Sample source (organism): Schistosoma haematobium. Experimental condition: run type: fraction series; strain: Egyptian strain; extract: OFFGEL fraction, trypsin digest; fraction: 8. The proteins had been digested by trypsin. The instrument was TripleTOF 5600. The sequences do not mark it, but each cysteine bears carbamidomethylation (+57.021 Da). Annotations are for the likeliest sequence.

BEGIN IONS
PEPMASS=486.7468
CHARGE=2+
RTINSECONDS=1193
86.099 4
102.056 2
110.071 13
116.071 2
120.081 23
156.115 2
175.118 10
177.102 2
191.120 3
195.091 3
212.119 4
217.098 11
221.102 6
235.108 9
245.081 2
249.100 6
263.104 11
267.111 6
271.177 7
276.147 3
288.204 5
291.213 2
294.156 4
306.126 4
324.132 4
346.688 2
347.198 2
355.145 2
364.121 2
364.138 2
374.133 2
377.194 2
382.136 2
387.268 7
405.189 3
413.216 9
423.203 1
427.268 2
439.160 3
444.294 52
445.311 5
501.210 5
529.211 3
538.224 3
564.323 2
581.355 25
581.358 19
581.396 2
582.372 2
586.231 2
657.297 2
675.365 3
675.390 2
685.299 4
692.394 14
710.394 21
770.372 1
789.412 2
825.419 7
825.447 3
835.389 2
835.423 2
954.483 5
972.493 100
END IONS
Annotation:
- 175.118: y1 +R
- 288.204: y2 +L
- 387.268: y3 +V
- 444.294: y4 +G
- 581.355: y5 +H
- 710.394: y6 +E
- 825.419: y7 +D
- 413.216: y7++
- 263.104: b2 +FD
- 529.211: b4 +EH
- 586.231: b5 +G
- 685.299: b6 +V
- 271.177: y2-NH3
- 427.268: y4-NH3
- 564.323: y5-NH3
- 692.394: y6-H2O
- 374.133: b3-H2O
- 235.108: a2
- 501.210: a4
- 972.493: parent
- 249.100: internal EH-H2O
- 267.111: internal EH
- 294.156: internal HGV
- 324.132: internal EHG
- 382.136: internal DEH
- 423.203: internal EHGV
- 439.160: internal DEHG
- 86.099: L/I immonium
- 102.056: E immonium
- 110.071: H immonium
- 120.081: F immonium
Best hit: FDEHGVLR (prob. 99%)
PTMs: none
Chemical formula: C43H65N13O13
Theoretical neutral mass: 971.4825 Da
Precursor mass error: -3.5 ppm
Matched intensity: 77%
Bonds covered: 7 of 7
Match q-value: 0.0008
Protein: phosphoenolpyruvate carboxykinase (GTP) (PCK1, A0A095BVS7)
Location: 320-327
Organism: Schistosoma haematobium
Precursor neutral mass: 971.479 Da